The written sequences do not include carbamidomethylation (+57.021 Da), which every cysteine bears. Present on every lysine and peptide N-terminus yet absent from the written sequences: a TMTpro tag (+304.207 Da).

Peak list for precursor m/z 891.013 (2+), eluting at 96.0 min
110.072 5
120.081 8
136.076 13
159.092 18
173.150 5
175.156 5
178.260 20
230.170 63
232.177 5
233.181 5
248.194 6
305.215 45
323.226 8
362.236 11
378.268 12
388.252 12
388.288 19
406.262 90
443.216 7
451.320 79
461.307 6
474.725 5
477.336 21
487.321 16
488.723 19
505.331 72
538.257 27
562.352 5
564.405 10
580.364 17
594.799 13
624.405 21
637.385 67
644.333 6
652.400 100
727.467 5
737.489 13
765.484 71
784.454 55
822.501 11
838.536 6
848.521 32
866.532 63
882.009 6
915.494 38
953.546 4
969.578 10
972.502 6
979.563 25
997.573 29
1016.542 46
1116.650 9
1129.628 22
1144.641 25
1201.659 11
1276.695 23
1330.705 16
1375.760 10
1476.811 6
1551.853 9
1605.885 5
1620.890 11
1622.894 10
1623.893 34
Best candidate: TVFLTMFGEK
Match confidence: secure
Other possibilities: -
Mods: only the fixed ones | Chemical formula: C71[13C]14H135N13[15N]4O21S | Calculated mass: 1780.0090 Da | Neutral mass: 1780.011 Da | Residues the ladder does not order: none
Assigned peaks: 120.081 is imm(F), 305.215 is tag ion, 378.268 is a1, 406.262 is b1, 451.320 is y1, 477.336 is a2, 487.321 is b2-H2O, 505.331 is b2, 562.352 is y2-H2O, 580.364 is y2, 624.405 is a3, 637.385 is y3, 652.400 is b3, 737.489 is a4, 765.484 is b4, 784.454 is y4, 838.536 is a5, 848.521 is b5-H2O, 866.532 is b5, 882.009 is parent-H2O++, 915.494 is y5, 969.578 is a6, 979.563 is b6-H2O, 997.573 is b6, 1016.542 is y6, 1116.650 is a7, 1129.628 is y7, 1144.641 is b7, 1201.659 is b8, 1276.695 is y8, 1330.705 is b9, 1375.760 is y9

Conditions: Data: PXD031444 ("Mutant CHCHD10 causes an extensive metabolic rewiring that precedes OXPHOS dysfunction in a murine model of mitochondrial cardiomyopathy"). Source organism: Mus musculus. Experimental condition: material: heart. Protease: trypsin. Fragmentation: HCD; instrument: Orbitrap Fusion Lumos.